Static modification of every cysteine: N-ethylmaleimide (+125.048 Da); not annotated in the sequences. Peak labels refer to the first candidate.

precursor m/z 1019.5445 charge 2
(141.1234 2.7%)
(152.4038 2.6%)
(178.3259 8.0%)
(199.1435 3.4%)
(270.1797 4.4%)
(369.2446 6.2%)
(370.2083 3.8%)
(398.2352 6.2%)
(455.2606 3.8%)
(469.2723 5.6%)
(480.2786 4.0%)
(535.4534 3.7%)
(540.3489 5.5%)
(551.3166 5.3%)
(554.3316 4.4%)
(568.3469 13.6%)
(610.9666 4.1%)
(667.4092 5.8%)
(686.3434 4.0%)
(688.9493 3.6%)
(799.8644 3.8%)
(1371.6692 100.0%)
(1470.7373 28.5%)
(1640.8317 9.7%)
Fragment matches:
y12: 1371.67
y13: 1470.74
b6: 568.35
y15: 1640.83
b4: 398.24
b7: 667.41
a6: 540.35
b6-NH3: 551.32
b3: 270.18
y12²⁺: 686.34
b5: 455.26
internal AQGI: 370.21
b2: 199.14
Call: VVAQGIVPDETAEIVENVR
Confidence: 90%
Next best: none in contention
Mods: none; Chemical formula: C88H148N24O31; Mass error: +0.1 ppm; Matched intensity: 80%; Cleavages seen: 6 of 18; Observed mass: 2037.074 Da; Residues the ladder does not order: P8-R19

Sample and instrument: The study covers Yarrowia lipolytica and Rhodotorula toruloides. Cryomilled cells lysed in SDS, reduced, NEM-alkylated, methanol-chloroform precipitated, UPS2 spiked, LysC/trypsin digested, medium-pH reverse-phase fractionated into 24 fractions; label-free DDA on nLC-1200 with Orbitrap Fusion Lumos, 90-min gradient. Experimental condition: strain: IFO0880; material: cells; method: label-free data-dependent acquisition, Orbitrap Fusion Lumos. The digesting enzyme was trypsin. The data were collected using HCD fragmentation.